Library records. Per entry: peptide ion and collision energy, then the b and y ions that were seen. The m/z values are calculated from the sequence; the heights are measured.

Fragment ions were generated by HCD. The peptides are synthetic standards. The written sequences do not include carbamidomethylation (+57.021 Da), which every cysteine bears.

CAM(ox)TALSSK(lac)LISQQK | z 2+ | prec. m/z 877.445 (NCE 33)
147.11 5 y1
275.17 15 y2
403.23 10 y3
490.26 100 y4
602.35 3 y10²⁺
603.35 33 y5
688.39 2 y12²⁺
716.43 26 y6
916.55 14 y7
1003.58 33 y8
1090.61 83 y9
1203.69 63 y10
1274.73 32 y11
1375.78 29 y12
1522.81 4 y13

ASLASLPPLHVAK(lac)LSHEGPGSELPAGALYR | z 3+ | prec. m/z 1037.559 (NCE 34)
159.08 3 b2
175.12 11 y1
272.16 16 b3
338.18 2 y2
343.20 7 b4
430.23 7 b5
543.31 3 b6
579.32 3 y5
747.41 26 y7
777.39 3 y15²⁺
860.50 7 y8
912.50 2 b17²⁺
989.54 4 y9
1013.02 4 y19²⁺
1062.56 5 y20²⁺
1076.57 2 y10
1131.09 9 y21²⁺
1133.59 4 y11
1187.63 3 y22²⁺
1230.65 14 y12
1236.16 16 y23²⁺
1284.68 100 y24²⁺
1287.67 37 y13
1341.22 4 y25²⁺
1357.78 3 b13
1384.74 6 y26²⁺
1416.71 16 y14
1420.26 3 y27²⁺
1553.77 7 y15
1640.80 12 y16
1753.89 4 y17
1954.00 2 y18

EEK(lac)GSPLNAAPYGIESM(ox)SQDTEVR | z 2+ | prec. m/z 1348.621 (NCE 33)
175.12 17 y1
274.19 13 y2
403.23 10 y3
459.21 10 b3
504.28 27 y4
603.26 9 b5
619.30 12 y5
814.37 7 y14²⁺
834.40 20 y7
998.48 10 b9
1068.46 18 y9
1197.51 19 y10
1310.59 10 y11
1367.61 15 y12
1627.73 100 y14
1698.76 18 y15
1769.80 17 y16

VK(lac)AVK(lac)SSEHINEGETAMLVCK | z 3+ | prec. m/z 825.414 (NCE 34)
147.11 19 y1
300.19 100 b2
371.23 87 b3
470.30 9 b4
555.79 6 b9²⁺
877.43 4 b15²⁺
1137.53 4 y10
1364.65 3 y12

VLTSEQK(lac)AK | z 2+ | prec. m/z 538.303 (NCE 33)
147.11 7 y1
213.16 32 b2
218.15 5 y2
314.21 4 b3
418.27 14 y3
530.28 24 b5
546.32 6 y4
675.37 11 y5
762.40 35 y6
863.45 100 y7
976.53 12 y8

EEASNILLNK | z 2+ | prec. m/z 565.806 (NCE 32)
147.11 77 y1
259.09 44 b2
261.16 100 y2
300.71 1 y5²⁺
330.13 3 b3
357.73 1 y6²⁺
374.24 77 y3
401.25 3 y7²⁺
417.16 1 b4
436.76 1 y8²⁺
487.32 90 y4
531.20 3 b5
600.41 35 y5
644.29 3 b6
714.45 37 y6
801.48 51 y7
870.46 1 b8
872.52 56 y8
1001.56 3 y9

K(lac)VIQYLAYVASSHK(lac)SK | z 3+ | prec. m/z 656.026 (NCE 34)
147.11 19 y1
234.14 9 y2
300.19 44 b2
329.68 4 y5²⁺
373.20 4 y6²⁺
408.71 4 y7²⁺
409.24 10 b6²⁺
413.28 16 b3
434.26 17 y3
458.25 7 y8²⁺
539.78 5 y9²⁺
541.33 11 b4
575.30 9 y10²⁺
575.83 5 b9²⁺
631.84 7 y11²⁺
658.35 14 y5
704.40 31 b5
745.38 53 y6
777.40 6 y13²⁺
816.42 100 y7
817.48 13 b6
833.94 9 y14²⁺
888.52 26 b7
915.49 50 y8
1078.55 51 y9
1149.59 45 y10
1262.67 17 y11
1425.74 24 y12

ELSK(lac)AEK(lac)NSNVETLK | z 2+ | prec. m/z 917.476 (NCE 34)
147.11 20 y1
243.13 18 b2
260.20 19 y2
330.17 11 b3
361.24 31 y3
490.29 35 y4
530.28 5 b4
589.36 16 y5
601.32 9 b5
703.40 15 y6
730.36 4 b6
790.43 34 y7
796.41 4 y13²⁺
904.47 56 y8
1104.59 54 y9
1233.63 69 y10
1304.67 100 y11
1504.79 9 y12
1591.82 12 y13

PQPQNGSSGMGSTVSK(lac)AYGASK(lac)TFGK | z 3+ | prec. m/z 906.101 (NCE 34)
147.11 39 y1
204.13 51 y2
226.12 66 b2
351.20 38 y3
451.23 27 b4
452.25 49 y4
565.27 21 b5
739.40 43 y6
810.44 24 y7
867.46 100 y8
1030.52 98 y9
1101.56 64 y10
1388.71 31 y12

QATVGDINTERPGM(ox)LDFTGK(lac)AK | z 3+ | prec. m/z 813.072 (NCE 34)
147.11 45 y1
200.10 58 b2
218.15 50 y2
301.15 34 b3
418.27 20 y3
475.29 42 y4
576.34 20 y5
704.87 8 y12²⁺
723.40 49 y6
769.39 5 y13²⁺
819.91 22 y14²⁺
838.43 15 y7
876.93 46 y15²⁺
933.47 46 y16²⁺
951.51 8 y8
990.99 22 y17²⁺
1010.48 27 b19²⁺
1019.50 100 y18²⁺
1069.03 39 y19²⁺
1119.56 37 y20²⁺
1155.08 9 y21²⁺
1155.57 8 y10
1252.62 27 y11

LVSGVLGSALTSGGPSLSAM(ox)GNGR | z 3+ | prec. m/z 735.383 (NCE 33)
175.12 21 y1
213.16 28 b2
232.14 9 y2
300.19 6 b3
311.14 3 y6²⁺
346.18 4 y3
357.21 28 b4
403.20 28 y4
411.20 3 y8²⁺
456.28 18 b5
503.24 31 y10²⁺
531.75 4 y11²⁺
550.24 23 y5
569.37 6 b6
621.28 36 y6
626.39 4 b7
654.30 2 y14²⁺
708.31 100 y7
784.46 11 b9
821.39 30 y8
897.54 7 b10
908.43 21 y9
998.59 3 b11
1005.48 36 y10
1062.50 15 y11
1119.52 18 y12
1199.66 6 b14
1206.55 21 y13
1307.60 16 y14